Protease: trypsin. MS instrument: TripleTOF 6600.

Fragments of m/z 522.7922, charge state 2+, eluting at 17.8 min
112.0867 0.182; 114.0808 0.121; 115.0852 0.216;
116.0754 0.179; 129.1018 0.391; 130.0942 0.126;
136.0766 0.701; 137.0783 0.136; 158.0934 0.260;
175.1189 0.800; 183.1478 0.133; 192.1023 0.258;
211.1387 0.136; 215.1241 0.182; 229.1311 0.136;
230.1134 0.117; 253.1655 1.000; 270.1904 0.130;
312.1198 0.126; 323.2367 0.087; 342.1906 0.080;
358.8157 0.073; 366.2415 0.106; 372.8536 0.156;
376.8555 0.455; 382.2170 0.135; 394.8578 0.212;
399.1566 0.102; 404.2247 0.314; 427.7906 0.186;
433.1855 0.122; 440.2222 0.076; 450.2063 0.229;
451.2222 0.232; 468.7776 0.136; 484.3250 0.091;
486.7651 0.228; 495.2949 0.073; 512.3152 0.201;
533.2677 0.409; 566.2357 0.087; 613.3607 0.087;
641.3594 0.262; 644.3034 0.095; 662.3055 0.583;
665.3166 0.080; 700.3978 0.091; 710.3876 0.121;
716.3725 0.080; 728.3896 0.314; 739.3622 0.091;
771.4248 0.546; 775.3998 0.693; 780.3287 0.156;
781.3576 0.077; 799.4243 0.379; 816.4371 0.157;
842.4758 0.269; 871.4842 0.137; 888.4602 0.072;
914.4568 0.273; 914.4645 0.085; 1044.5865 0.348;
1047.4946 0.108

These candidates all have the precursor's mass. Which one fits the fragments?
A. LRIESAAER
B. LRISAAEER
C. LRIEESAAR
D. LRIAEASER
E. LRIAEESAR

Best fit: C

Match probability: 0.99
Ion assignments:
- 112.0867: R-NH3 immonium
- 158.0934: y1-NH3
- 175.1189: y1
- 229.1311: y2-NH3
- 230.1134: int. SAA
- 253.1655: b2-NH3
- 270.1904: b2
- 404.2247: y4
- 484.3250: a4
- 495.2949: b4-NH3
- 512.3152: b4
- 533.2677: y5
- 613.3607: a5
- 641.3594: b5
- 644.3034: y6-H2O
- 662.3055: y6
- 700.3978: a6
- 710.3876: b6-H2O
- 728.3896: b6
- 775.3998: y7
- 799.4243: b7
- 914.4645: y8-NH3